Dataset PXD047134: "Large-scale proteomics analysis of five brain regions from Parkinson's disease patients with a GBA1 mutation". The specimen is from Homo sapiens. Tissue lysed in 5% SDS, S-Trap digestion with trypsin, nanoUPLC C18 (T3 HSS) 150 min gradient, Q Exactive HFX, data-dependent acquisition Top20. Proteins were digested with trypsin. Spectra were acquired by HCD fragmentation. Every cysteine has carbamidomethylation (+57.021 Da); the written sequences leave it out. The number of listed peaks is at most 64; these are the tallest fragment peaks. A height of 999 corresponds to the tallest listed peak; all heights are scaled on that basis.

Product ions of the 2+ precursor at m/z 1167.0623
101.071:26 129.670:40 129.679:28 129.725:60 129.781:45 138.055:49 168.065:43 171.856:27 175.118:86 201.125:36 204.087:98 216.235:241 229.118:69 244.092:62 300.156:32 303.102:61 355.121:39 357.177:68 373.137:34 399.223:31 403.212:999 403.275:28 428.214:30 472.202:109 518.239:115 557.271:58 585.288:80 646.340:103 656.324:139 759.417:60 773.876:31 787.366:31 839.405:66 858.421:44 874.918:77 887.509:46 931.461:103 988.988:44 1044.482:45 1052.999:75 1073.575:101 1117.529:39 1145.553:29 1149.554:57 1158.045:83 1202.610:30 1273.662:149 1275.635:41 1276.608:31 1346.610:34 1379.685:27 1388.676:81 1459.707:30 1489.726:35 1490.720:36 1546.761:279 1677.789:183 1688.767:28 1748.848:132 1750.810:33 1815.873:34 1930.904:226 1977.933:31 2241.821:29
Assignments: y_1 175.118 | y_3 403.212 | y_4 518.239 | y_5 646.340 | y_6 759.417 | y_7 887.509 | y_9 1073.575 | y_10 1202.610 | y_11 1273.662 | y_12 1388.676 | y_13 1489.726 | y_14 1546.761 | y_14++ 773.876 | y_15 1677.789 | y_15++ 839.405 | y_16 1748.848 | y_16++ 874.918 | y_17++ 931.461 | y_18++ 988.988 | y_19++ 1052.999 | y_20++ 1117.529 | b_2 229.118 | b_3 357.177 | b_4 472.202 | b_5 585.288 | b_6 656.324 | b_7 787.366 | b_17 1815.873 | b_18 1930.904 | y_19-NH3++ 1044.482 | a_2 201.125 | precursor-H2O++ 1158.045 | QD internal 244.092 | DLA internal 300.156 | EQD-H2O internal 355.121 | EQD internal 373.137 | QDLA internal 428.214 | Q immonium 101.071 | y_13 isotope 1490.720
Peptide matches:
1. VEQDLAMGTDAEGEKIKDPMR (prob. 99%)
Formula: C96H161N27O36S2
Precursor error: +2.6 ppm
Share of listed intensity explained: 77%
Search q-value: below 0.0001
Protein match: Syntaxin-binding protein 1 (STXBP1, P61764)
Location: 368-388
Protein's organism: Homo sapiens
Measured neutral mass: 2332.110 Da
Order not shown by the fragments: G13-E14, P19-M20